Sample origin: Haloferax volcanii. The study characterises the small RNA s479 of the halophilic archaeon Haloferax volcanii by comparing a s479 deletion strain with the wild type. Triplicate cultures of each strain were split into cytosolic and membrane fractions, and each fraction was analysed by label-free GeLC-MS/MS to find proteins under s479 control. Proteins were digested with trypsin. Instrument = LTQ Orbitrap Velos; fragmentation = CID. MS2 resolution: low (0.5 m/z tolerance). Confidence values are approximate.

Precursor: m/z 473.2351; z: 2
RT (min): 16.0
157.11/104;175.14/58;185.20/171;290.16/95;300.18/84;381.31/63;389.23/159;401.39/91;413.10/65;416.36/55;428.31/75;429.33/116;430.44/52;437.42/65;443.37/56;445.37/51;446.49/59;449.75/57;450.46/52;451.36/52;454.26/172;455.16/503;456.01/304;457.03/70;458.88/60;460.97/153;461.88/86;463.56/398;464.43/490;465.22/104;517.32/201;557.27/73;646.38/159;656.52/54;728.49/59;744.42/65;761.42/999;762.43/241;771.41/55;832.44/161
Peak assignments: y1 +R = 175.14, y2 +D = 290.16, y3 +V = 389.23, y4 +Q = 517.32, y5 +E = 646.38, y6 +D = 761.42, y6 2+ = 381.31, y7 +A = 832.44, b2 +LA = 185.20, b3 +D = 300.18, b4 +E = 429.33, b5 +Q = 557.27, b6 +V = 656.52, b7 +D = 771.41, y6-NH3 = 744.42, y1-H2O or a2 = 157.11, p-H2O 2+ = 464.43, y6 iso1 = 762.43
Match: LADEQVDR
Confidence: 0.99
Mods: none; Calculated mass: 944.4563 Da; Precursor mass error: -0.7 ppm; Share of listed intensity explained: 56%; Bond coverage: 7 of 7